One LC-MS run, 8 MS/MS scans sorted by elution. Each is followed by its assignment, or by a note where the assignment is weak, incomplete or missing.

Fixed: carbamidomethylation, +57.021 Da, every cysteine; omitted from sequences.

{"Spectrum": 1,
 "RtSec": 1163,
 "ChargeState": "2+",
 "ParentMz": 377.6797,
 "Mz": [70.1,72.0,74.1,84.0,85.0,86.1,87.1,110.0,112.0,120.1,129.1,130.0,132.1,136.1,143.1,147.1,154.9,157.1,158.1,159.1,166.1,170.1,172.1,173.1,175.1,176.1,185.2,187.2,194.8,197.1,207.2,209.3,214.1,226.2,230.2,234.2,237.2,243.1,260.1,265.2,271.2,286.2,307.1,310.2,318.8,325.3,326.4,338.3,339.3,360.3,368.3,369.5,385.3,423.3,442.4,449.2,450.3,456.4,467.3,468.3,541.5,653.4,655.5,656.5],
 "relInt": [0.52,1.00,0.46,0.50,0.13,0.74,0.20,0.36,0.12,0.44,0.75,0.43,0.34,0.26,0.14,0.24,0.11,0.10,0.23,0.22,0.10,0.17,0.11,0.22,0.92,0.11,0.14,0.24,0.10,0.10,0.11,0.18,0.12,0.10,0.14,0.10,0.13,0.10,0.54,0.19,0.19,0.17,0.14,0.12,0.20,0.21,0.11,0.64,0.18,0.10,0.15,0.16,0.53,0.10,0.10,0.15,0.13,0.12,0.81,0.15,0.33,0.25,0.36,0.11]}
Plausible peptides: not identified
Precursor neutral mass: 753.345 Da

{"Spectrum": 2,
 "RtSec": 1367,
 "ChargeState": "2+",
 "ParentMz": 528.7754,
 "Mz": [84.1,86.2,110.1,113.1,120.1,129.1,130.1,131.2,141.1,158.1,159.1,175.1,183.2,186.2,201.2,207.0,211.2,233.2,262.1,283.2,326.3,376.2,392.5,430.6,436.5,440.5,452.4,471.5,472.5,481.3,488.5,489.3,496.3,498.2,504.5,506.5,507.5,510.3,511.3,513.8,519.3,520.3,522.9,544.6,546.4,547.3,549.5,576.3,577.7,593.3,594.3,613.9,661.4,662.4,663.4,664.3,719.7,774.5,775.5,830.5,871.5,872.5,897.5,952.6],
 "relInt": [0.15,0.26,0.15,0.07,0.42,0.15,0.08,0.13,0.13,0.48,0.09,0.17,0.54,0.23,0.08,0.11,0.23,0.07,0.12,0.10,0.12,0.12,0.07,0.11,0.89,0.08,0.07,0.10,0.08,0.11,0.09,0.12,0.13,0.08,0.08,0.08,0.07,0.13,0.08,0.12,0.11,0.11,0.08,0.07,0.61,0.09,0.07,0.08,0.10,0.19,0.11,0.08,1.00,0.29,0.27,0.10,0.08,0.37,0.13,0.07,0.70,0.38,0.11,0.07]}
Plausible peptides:
#1 NAPIDGISNR | firm, 99%
Error: +0.3 ppm | Precursor neutral mass: 1055.536 Da | Residues the ladder does not order: N1-A2, S8-N9
Assignments:
y1	175.1
y3	376.2
y4	489.3
y5	546.4
y6	661.4
y7	774.5
y8	871.5
y8 2+	436.5
b2	186.2
b3	283.2
a2	158.1
imm. L/I	86.2
y5 isotope	547.3
y6 isotope	662.4
y7 isotope	775.5
y8 isotope	872.5

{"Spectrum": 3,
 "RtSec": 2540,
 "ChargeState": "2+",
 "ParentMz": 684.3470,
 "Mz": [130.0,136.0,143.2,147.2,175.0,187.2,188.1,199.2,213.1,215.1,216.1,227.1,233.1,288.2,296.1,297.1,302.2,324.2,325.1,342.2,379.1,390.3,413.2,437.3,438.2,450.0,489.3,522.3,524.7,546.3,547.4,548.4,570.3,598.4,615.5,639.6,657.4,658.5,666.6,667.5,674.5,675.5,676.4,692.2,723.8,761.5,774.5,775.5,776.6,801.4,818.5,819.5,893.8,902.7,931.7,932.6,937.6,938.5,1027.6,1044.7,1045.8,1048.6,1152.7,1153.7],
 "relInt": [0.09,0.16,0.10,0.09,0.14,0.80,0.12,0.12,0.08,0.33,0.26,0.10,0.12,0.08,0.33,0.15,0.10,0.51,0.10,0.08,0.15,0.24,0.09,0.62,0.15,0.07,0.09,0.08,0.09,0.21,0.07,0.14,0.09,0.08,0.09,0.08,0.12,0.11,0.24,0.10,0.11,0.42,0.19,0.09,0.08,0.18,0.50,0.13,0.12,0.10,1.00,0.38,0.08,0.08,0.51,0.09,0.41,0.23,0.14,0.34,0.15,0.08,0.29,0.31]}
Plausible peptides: unassigned
Precursor neutral mass: 1366.679 Da

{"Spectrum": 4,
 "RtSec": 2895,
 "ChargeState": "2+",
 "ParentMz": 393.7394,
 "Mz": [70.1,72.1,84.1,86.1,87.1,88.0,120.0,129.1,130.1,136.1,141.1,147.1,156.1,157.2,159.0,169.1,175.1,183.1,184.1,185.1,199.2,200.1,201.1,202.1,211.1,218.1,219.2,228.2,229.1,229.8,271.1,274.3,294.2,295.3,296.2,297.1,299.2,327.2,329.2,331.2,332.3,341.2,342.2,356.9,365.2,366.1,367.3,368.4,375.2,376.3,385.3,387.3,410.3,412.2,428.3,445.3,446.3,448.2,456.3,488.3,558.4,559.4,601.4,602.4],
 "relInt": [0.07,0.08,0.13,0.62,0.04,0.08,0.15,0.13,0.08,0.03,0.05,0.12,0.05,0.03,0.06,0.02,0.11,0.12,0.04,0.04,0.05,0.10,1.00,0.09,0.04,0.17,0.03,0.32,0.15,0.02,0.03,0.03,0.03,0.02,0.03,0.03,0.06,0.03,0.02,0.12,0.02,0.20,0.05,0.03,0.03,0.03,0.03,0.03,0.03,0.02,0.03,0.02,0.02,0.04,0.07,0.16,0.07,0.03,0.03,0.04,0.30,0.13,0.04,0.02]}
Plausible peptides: unassigned
Precursor neutral mass: 785.464 Da

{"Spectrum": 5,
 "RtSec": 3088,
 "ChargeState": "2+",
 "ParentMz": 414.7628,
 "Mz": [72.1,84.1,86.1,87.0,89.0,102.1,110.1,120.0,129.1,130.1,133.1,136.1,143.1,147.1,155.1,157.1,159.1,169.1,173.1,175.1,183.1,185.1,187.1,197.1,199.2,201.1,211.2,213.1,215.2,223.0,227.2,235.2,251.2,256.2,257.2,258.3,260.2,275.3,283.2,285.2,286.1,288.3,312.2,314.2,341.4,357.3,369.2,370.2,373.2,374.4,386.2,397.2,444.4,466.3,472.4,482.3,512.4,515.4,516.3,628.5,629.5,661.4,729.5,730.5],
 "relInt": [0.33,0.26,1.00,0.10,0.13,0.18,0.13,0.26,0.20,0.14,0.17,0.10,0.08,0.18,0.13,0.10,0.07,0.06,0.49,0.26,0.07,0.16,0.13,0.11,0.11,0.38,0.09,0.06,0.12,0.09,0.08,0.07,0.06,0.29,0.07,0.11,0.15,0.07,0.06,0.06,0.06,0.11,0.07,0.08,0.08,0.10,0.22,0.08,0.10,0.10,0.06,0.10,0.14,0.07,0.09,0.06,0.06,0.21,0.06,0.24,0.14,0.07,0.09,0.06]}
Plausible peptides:
#1 AELAALLK | good, 90%
Error: -0.7 ppm | Precursor neutral mass: 827.511 Da | Residues the ladder does not order: A1-E2
Assignments:
y1	147.1
y2	260.2
y3	373.2
y4	444.4
y5	515.4
y5 2+	258.3
y6	628.5
b2	201.1
b3	314.2
y1-H2O	129.1
b2-H2O	183.1
a2	173.1
a4	357.3
imm. L/I	86.1
y5 isotope	516.3

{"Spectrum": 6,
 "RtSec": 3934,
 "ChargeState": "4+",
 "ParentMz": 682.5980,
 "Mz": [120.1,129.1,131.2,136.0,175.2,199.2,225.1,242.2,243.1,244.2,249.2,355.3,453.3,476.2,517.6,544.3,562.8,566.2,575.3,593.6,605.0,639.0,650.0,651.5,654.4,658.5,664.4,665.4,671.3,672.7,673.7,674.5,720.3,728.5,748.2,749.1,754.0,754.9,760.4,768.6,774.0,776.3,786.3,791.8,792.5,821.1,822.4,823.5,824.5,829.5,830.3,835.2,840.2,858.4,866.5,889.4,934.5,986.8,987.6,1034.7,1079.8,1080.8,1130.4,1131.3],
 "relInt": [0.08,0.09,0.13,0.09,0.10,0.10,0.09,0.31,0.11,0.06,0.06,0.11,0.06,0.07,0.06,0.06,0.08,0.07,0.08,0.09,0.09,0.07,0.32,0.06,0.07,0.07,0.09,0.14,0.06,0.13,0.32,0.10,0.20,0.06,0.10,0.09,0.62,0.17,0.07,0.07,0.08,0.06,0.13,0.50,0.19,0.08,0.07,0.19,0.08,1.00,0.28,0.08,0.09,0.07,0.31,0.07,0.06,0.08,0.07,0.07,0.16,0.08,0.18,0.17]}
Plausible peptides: no confident match
Precursor neutral mass: 2726.363 Da

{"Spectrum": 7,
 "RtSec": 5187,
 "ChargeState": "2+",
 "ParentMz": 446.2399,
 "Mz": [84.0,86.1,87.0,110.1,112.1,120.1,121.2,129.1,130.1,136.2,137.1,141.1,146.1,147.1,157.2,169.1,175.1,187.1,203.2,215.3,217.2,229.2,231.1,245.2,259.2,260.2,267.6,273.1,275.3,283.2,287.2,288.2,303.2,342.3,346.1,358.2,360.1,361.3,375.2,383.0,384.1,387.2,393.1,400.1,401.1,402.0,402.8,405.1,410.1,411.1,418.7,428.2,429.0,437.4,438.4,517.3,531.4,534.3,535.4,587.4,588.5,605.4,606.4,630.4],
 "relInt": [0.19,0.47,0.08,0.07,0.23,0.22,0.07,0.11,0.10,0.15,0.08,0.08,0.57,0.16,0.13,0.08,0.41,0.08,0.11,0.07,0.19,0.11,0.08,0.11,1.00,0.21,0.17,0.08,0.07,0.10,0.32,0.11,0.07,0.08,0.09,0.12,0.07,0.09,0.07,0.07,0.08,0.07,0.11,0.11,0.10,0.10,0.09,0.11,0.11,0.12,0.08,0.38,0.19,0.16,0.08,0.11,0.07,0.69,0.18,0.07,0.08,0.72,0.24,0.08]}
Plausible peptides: no confident match
Precursor neutral mass: 890.465 Da

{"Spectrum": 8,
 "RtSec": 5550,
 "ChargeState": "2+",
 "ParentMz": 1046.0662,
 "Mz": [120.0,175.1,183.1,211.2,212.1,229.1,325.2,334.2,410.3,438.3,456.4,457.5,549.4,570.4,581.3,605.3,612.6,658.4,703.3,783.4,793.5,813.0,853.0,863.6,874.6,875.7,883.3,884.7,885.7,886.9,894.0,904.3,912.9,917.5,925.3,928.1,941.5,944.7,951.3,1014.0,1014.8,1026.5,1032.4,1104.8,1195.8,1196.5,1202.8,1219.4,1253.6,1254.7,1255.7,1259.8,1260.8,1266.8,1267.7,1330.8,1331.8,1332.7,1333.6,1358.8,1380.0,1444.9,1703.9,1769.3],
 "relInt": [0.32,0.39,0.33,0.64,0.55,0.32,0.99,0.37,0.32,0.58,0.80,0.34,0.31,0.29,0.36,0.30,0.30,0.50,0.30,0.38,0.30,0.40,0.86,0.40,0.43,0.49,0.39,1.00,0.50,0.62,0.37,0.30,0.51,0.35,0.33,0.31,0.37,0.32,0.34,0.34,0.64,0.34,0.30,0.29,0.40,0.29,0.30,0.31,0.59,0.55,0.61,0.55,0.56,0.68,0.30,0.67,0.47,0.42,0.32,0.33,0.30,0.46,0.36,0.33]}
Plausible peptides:
#1 LPIPNLLAGDEM(ox)QLNPALR | good, 90%
Error: -0.7 ppm | Precursor neutral mass: 2090.118 Da | Residues the ladder does not order: L1-P2, P4-L7, D10-L14, P16-L18
Assignments:
y1	175.1
y4	456.4
y5	570.4
y10	1202.8
y11	1259.8
y12	1330.8
y16 2+	884.7
b2	211.2
y4-H2O	438.3
y7-H2O	793.5
a2	183.1
y4 isotope	457.5
y12 isotope	1331.8

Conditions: Source species: Toxoplasma gondii. Proteins were cut into peptides with trypsin. Spectra from Orbitrap Eclipse. Fragments were measured at unit resolution, so match them within 0.5 m/z.